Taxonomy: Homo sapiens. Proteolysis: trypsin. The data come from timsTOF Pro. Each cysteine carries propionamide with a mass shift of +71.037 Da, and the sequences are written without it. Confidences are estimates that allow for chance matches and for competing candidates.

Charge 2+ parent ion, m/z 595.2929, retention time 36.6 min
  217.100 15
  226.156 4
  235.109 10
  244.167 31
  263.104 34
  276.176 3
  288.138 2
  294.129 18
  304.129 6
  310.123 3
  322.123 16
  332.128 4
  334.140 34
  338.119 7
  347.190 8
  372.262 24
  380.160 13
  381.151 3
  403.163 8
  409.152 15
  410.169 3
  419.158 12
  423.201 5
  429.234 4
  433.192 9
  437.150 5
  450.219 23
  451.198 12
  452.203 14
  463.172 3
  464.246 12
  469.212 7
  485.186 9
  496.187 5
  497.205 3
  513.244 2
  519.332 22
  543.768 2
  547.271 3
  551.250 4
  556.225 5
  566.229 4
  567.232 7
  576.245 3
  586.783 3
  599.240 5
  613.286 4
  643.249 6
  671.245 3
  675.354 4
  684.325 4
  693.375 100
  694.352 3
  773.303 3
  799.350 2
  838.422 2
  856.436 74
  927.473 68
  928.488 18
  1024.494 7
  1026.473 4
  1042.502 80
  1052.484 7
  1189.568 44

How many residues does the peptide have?
9 residues.

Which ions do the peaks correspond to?
693.375 (y5) | 1042.502 (y8) | 856.436 (y6) | 927.473 (y7) | 1189.568 (precursor) | 334.140 (b3) | 263.104 (b2) | 244.167 (y2) | 372.262 (y3) | 450.219 (internal-CFK) | 519.332 (y4) | 294.129 (internal-CF-CO) | 322.123 (internal-CF) | 409.152 (internal-AYC) | 464.246 (y7²⁺) | 235.109 (a2) | 485.186 (internal-YCF) | 347.190 (y5²⁺) | 469.212 (a4) | 338.119 (internal-YC) | 1024.494 (y8-H2O) | 556.225 (internal-AYCF) | 226.156 (y2-H2O) | 586.783 (precursor-NH3²⁺) | 497.205 (b4) | 671.245 (b5) | 547.271 (internal-CFKP) | 310.123 (internal-YC-CO) | 513.244 (y8-NH3²⁺)

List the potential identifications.
FDAYCFKPK (firm, 99%)

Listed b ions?
b2, b3, b4 and b5.

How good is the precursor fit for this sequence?
The m/z should be 595.2892 in theory, so the error is +6.3 ppm.

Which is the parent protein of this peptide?
Versican core protein (VCAN, P13611), residues 341 to 349.